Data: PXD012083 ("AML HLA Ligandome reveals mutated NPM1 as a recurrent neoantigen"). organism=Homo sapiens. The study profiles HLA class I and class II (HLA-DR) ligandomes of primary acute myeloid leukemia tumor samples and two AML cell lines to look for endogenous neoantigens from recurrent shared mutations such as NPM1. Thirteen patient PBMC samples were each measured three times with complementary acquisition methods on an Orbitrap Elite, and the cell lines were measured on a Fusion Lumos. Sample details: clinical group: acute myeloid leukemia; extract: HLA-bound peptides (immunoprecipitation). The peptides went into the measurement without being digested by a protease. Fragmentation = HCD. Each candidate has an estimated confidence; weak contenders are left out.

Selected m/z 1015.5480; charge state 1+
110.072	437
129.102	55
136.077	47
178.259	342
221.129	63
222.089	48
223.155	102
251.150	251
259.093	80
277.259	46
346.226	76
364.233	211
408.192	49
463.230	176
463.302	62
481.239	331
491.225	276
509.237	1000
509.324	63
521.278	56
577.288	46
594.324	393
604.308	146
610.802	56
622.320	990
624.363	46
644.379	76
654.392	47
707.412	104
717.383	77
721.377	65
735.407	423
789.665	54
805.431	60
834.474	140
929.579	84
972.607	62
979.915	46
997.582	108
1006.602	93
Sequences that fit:
1. EELHLIVY	0.99
Modified residues: none | Molecular formula: C48H74N10O14 | Precursor error: +2.1 ppm | Matched intensity: 74% | Cleavages seen: 6 of 7 | Source protein: Vacuolar fusion protein CCZ1 homolog (CCZ1, P86791) | Protein positions: 310-317 | Observed mass: 1014.541 Da
Ion assignments: 110.072 imm H, 136.077 imm Y, 223.155 LH-28 internal, 251.150 LH internal, 259.093 b2, 364.233 LHL internal, 463.302 HLIV internal, 481.239 a4, 491.225 b4-18, 509.237 b4, 594.324 a5, 604.308 b5-18, 622.320 b5, 644.379 y5, 707.412 a6, 735.407 b6, 834.474 b7